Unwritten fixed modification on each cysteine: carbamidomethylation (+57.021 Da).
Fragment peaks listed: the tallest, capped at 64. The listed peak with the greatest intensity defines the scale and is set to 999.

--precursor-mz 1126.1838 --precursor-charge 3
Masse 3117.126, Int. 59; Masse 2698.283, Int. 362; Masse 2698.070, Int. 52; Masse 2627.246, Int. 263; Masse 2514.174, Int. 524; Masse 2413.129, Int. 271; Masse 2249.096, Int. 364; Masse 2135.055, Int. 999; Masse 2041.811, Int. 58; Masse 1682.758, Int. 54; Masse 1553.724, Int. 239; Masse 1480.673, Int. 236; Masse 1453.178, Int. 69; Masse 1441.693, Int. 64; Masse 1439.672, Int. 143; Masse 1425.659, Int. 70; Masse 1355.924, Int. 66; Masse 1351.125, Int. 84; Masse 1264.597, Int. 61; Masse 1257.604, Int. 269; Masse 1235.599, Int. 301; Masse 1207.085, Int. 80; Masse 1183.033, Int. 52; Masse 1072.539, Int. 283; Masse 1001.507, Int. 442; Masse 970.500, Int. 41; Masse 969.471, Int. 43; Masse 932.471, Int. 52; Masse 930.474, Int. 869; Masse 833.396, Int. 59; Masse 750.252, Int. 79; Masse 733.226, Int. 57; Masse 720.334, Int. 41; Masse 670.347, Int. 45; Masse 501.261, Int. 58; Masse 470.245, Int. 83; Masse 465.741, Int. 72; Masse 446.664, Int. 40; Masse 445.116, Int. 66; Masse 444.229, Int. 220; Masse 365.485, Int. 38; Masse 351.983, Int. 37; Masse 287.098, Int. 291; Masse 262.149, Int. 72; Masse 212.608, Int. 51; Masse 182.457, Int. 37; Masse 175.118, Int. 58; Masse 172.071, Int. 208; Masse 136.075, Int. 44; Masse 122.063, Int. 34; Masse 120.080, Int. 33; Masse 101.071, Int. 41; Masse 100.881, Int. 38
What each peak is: 101.071 (imm Q); 120.080 (imm F); 136.075 (imm Y); 172.071 (b2); 175.118 (y1); 262.149 (y2); 287.098 (b3); 465.741 (y8++); 470.245 (y4); 501.261 (y9++); 670.347 (y6); 733.226 (b8-NH3); 750.252 (b8); 930.474 (y8); 1001.507 (y9); 1072.539 (y10); 1207.085 (y22++); 1235.599 (y11); 1257.604 (y23++); 1439.672 (y13); 1553.724 (y14); 2135.055 (y20); 2413.129 (y22); 2514.174 (y23); 2627.246 (y24); 2698.283 (y25)
Peptide: NGDMGGM[Oxidation]ALTYDPTAALQNGFYAAPYSIAHSR (0.45); or NGDM[Oxidation]GGMALTYDPTAALQNGFYAAPYSIAHSR (0.45)
Source protein: RNA-binding motif, single-stranded-interacting protein 2 (Rbms2, Q8VC70); Precursor neutral mass: 3375.530 Da

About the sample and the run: Organisms in this study: Homo sapiens and Mus musculus. Recorded for this sample: method: HCD, Orbitrap MS/MS peak list (MaxQuant). Cleavage enzyme: trypsin. Peaks come from MaxQuant's processed lists, in which most multiply charged fragments are given as 1+.